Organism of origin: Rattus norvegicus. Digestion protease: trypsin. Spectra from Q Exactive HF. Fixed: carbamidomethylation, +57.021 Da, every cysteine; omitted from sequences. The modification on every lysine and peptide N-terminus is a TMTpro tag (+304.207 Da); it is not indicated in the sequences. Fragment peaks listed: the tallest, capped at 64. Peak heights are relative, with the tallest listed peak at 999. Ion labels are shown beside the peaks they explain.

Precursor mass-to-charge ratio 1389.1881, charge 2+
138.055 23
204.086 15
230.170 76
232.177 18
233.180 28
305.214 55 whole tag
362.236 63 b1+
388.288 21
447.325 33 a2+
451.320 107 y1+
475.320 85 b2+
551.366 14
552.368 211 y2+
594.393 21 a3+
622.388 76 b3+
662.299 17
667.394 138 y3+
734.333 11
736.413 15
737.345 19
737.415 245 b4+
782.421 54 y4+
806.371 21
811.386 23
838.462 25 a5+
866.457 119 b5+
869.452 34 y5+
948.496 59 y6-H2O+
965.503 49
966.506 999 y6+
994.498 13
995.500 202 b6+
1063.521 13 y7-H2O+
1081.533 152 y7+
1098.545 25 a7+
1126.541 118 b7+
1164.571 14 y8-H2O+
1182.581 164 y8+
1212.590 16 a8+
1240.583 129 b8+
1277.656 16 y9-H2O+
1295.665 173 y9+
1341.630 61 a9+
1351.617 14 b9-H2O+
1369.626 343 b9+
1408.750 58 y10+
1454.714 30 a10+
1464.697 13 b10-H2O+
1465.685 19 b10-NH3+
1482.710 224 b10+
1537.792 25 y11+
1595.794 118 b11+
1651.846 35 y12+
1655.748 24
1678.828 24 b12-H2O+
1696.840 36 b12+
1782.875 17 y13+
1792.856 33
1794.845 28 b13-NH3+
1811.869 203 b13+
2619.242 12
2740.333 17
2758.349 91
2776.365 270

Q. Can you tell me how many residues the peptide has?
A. The peptide is 19 residues long.

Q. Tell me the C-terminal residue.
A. K, that is, lysine.

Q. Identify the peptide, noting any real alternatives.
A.
  GLFDEEMNEILTDPSDDTK 0.99

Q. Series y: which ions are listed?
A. y1, y2, y3, y4, y5, y6, y7, y8, y9, y10, y11, y12 and y13.

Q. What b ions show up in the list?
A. b1, b2, b3, b4, b5, b6, b7, b8, b9, b10, b11, b12 and b13.